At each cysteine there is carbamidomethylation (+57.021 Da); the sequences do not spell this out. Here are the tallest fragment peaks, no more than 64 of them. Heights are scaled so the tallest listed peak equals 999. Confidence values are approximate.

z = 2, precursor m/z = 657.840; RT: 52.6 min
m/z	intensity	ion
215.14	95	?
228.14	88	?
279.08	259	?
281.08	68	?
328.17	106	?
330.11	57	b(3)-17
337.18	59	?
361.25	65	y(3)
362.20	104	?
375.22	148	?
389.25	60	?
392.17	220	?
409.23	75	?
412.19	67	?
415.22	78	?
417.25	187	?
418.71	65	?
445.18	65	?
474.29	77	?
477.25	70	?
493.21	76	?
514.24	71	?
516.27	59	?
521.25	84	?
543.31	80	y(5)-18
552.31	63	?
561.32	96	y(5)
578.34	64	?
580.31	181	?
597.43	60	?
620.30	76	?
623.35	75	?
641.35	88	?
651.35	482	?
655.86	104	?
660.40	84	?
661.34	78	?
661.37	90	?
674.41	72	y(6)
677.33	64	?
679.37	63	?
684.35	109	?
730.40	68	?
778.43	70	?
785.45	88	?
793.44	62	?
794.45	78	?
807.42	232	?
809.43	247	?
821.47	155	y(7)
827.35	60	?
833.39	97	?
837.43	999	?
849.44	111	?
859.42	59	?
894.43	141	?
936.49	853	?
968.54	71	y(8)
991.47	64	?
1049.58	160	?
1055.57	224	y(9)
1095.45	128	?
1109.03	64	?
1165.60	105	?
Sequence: MQSFFLAETLK
Confidence: 0.90
PTMs: none | Elemental formula: C61H95N13O17S | Monoisotopic mass: 1313.6690 Da | Matched intensity: 10% | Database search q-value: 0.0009 | Observed mass: 1313.665 Da

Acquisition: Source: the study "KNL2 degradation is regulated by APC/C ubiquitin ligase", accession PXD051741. Source species: Arabidopsis thaliana. GS-tagged KNL2 was affinity-purified on IgG magnetic beads from PSB-D cell extracts, separated by SDS-PAGE, and the gel lanes were sliced and digested in-gel with trypsin. Peptides were run on a C18 nanoLC coupled to a maXis plus UHR-QTOF with DDA and CID. The proteins were cleaved with trypsin. Acquired on maXis.